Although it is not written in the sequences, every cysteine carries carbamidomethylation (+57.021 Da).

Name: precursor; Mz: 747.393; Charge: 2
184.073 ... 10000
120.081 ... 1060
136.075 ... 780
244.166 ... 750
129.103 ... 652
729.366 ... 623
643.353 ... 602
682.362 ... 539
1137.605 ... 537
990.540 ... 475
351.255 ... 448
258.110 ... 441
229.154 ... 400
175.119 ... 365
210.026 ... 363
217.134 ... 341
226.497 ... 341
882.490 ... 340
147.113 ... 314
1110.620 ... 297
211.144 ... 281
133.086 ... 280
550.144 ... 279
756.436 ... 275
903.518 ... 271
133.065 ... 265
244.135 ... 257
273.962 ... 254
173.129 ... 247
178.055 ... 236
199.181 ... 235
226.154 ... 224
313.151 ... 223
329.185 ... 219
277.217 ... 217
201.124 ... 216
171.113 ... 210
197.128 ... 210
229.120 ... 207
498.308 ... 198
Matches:
#1 AEGVFSFLPATQAR [0.99]
Formula: C68H104N18O20
Explained intensity: 16%
Backbone bonds with an ion: 7 of 13
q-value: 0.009
Marked peaks:
mz,ion
120.081,imm(F)
175.119,y1
258.110,b3
643.353,y6
756.436,y7
903.518,y8
990.540,y9
1137.605,y10

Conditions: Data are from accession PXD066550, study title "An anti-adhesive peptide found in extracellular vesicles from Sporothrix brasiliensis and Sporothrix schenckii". The sample was taken from Sporothrix sp. Digestion: trypsin. Instrument: Orbitrap Exploris 480, HCD.